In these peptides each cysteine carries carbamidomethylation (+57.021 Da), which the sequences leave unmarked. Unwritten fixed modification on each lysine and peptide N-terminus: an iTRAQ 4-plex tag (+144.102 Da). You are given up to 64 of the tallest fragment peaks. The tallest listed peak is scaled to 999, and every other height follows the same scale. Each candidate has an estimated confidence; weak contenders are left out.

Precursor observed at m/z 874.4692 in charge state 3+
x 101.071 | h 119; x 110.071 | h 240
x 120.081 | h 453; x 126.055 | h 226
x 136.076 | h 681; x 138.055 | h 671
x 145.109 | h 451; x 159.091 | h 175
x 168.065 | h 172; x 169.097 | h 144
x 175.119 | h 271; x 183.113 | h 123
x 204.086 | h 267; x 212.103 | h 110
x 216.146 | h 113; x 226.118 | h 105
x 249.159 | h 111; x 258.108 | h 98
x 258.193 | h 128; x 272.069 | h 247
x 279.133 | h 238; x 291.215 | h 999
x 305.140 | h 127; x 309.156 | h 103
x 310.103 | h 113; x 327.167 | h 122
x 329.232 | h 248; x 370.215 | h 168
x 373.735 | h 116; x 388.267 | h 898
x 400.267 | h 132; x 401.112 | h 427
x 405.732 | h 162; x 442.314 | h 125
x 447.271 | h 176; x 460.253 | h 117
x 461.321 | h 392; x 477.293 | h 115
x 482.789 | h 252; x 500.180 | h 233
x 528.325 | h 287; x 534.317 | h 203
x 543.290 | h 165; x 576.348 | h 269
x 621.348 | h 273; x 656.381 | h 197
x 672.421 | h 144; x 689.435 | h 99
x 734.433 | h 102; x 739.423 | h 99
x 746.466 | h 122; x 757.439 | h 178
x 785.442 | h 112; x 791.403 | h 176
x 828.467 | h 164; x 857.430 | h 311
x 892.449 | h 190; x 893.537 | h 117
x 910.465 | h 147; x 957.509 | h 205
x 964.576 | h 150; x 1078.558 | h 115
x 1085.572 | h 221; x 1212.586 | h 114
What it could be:
1. SEVTFTTPAVYIYTSGTTGLPK (confidence 0.90)
Modifications: only the fixed ones
Elemental formula: C115[13C]6H189N25[15N]2O37
Precursor mass error: -0.8 ppm
Explained intensity: 31%
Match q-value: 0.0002
From protein: Long-chain fatty acid transport protein 2 (Slc27a2, O35488)
Residues: 212-233
Measured neutral mass: 2620.386 Da
Order not fixed by the main ion series: S1-V3, T4-T7, P8-A9, V10-L20
Matched peaks:
x 101.071 | h 119 | label unassigned; x 110.071 | h 240 | label unassigned
x 120.081 | h 453 | label F immonium; x 126.055 | h 226 | label unassigned
x 136.076 | h 681 | label Y immonium; x 138.055 | h 671 | label unassigned
x 145.109 | h 451 | label intact tag; x 159.091 | h 175 | label unassigned
x 168.065 | h 172 | label unassigned; x 169.097 | h 144 | label unassigned
x 175.119 | h 271 | label unassigned; x 183.113 | h 123 | label unassigned
x 204.086 | h 267 | label unassigned; x 212.103 | h 110 | label unassigned
x 216.146 | h 113 | label unassigned; x 226.118 | h 105 | label unassigned
x 249.159 | h 111 | label unassigned; x 258.108 | h 98 | label unassigned
x 258.193 | h 128 | label unassigned; x 272.069 | h 247 | label unassigned
x 279.133 | h 238 | label unassigned; x 291.215 | h 999 | label y1
x 305.140 | h 127 | label unassigned; x 309.156 | h 103 | label unassigned
x 310.103 | h 113 | label unassigned; x 327.167 | h 122 | label unassigned
x 329.232 | h 248 | label unassigned; x 370.215 | h 168 | label unassigned
x 373.735 | h 116 | label unassigned; x 388.267 | h 898 | label y2
x 400.267 | h 132 | label unassigned; x 401.112 | h 427 | label unassigned
x 405.732 | h 162 | label unassigned; x 442.314 | h 125 | label unassigned
x 447.271 | h 176 | label unassigned; x 460.253 | h 117 | label b3
x 461.321 | h 392 | label unassigned; x 477.293 | h 115 | label unassigned
x 482.789 | h 252 | label unassigned; x 500.180 | h 233 | label unassigned
x 528.325 | h 287 | label unassigned; x 534.317 | h 203 | label unassigned
x 543.290 | h 165 | label b4-H2O; x 576.348 | h 269 | label unassigned
x 621.348 | h 273 | label unassigned; x 656.381 | h 197 | label unassigned
x 672.421 | h 144 | label unassigned; x 689.435 | h 99 | label unassigned
x 734.433 | h 102 | label unassigned; x 739.423 | h 99 | label unassigned
x 746.466 | h 122 | label unassigned; x 757.439 | h 178 | label unassigned
x 785.442 | h 112 | label unassigned; x 791.403 | h 176 | label b6-H2O
x 828.467 | h 164 | label unassigned; x 857.430 | h 311 | label unassigned
x 892.449 | h 190 | label b7-H2O; x 893.537 | h 117 | label unassigned
x 910.465 | h 147 | label b7; x 957.509 | h 205 | label unassigned
x 964.576 | h 150 | label unassigned; x 1078.558 | h 115 | label b9
x 1085.572 | h 221 | label unassigned; x 1212.586 | h 114 | label unassigned

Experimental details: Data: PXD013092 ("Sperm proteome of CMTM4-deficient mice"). In terms of species, the sample is from Mus musculus. Sample conditions: material: sperm; itraq mix: Cmtm4 knockout and wild type. The digestion used trypsin. The experiment used Q Exactive as its mass spectrometer.